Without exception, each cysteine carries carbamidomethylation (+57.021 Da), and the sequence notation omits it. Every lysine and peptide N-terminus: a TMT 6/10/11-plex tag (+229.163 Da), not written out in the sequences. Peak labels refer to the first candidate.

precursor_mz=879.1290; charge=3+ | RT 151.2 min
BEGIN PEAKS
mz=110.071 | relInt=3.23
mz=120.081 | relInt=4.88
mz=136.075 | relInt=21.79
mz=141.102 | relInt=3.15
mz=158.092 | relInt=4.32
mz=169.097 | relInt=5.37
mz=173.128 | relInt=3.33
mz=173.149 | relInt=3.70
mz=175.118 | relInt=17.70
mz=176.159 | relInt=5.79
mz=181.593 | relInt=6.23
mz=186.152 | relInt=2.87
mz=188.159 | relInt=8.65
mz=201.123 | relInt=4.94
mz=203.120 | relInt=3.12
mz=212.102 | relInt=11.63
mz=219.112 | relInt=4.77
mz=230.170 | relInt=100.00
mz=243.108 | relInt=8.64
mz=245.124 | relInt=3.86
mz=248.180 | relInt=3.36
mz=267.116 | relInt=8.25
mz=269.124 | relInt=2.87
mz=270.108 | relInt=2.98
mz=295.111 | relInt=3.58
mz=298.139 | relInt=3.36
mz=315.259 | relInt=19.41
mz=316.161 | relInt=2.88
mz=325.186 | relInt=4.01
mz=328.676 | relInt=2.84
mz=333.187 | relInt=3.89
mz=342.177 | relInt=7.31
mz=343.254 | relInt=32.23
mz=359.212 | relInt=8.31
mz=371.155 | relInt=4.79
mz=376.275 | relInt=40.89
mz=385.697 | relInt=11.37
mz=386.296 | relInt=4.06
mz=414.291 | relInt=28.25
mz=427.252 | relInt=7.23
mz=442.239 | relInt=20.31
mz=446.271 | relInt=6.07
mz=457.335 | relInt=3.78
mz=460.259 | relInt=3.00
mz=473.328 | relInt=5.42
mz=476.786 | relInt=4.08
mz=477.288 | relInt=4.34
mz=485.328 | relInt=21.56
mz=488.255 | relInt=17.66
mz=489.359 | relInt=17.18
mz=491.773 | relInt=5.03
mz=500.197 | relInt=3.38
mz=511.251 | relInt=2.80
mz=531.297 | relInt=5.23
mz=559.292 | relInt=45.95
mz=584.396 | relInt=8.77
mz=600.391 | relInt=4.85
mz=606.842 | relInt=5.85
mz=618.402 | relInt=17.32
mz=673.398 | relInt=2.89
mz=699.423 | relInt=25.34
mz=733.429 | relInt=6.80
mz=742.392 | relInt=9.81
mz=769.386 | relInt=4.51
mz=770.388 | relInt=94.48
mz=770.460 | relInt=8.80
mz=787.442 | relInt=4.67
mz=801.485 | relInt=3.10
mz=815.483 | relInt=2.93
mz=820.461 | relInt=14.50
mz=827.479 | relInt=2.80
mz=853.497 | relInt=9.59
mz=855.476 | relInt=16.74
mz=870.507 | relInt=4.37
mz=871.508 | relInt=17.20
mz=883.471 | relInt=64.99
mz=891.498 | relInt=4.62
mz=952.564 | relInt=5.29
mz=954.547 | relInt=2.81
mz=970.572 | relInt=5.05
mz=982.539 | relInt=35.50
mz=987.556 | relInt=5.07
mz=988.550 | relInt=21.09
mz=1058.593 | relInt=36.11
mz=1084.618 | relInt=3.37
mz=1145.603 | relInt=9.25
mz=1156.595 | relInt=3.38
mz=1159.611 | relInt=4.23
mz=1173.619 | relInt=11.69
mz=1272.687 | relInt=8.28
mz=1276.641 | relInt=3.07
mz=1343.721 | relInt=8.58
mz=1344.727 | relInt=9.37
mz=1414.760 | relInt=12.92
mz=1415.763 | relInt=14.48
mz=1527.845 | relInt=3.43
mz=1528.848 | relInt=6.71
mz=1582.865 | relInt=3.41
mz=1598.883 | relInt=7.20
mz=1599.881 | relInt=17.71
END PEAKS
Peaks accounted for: 136.075 is Y immonium, 230.170 is cleaved tag, 269.124 is int(GNP), 298.139 is int(EAP), 325.186 is int(PNL), 359.212 is b_1, 371.155 is int(PASD), 376.275 is y_1, 460.259 is a_2, 488.255 is b_2, 489.359 is y_2, 500.197 is int(PASDE), 531.297 is a_3, 559.292 is b_3, 600.391 is y_3-H2O, 618.402 is y_3, 733.429 is y_4, 742.392 is a_5, 770.388 is b_5, 820.461 is y_5, 855.476 is a_6, 883.471 is b_6, 891.498 is y_6, 954.547 is a_7, 982.539 is b_7, 988.550 is y_7, 1145.603 is b_8, 1159.611 is y_9, 1276.641 is b_9
First choice: EEAPNLVYMVTGNPASDEIK (very strong, 99%)
Modified residues: only the fixed ones
Formula: C110[13C]8H189N25[15N]2O38S
Mass error: +1.3 ppm
Bonds covered: 16 of 19
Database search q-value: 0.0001
Measured neutral mass: 2634.365 Da
Residues the ladder does not order: P4-N5, V10-T11, G12-N13
Probable second peptide in the scan: LAAVDATVNQVLASR/2 at m/z 879.01, with 175.118 is y_1, 333.187 is y_3, 414.291 is b_2, 446.271 is y_4, 485.328 is b_3, 584.396 is b_4, 673.398 is y_6, 699.423 is b_5, 770.460 is b_6, 787.442 is y_7, 871.508 is b_7, 970.572 is b_8, 987.556 is y_9, 1058.593 is y_10, 1084.618 is b_9, 1173.619 is y_11, 1272.687 is y_12, 1343.721 is y_13, 1414.760 is y_14

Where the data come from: The sample was taken from Sus scrofa domesticus. Recorded for this sample: material: lung tissue; tmt mix: control and hydrogen sulfide inhalation lung samples; fraction: fraction 4. Digestion of the proteins employed trypsin. Spectra were acquired by HCD fragmentation; the instrument was Orbitrap Fusion Lumos.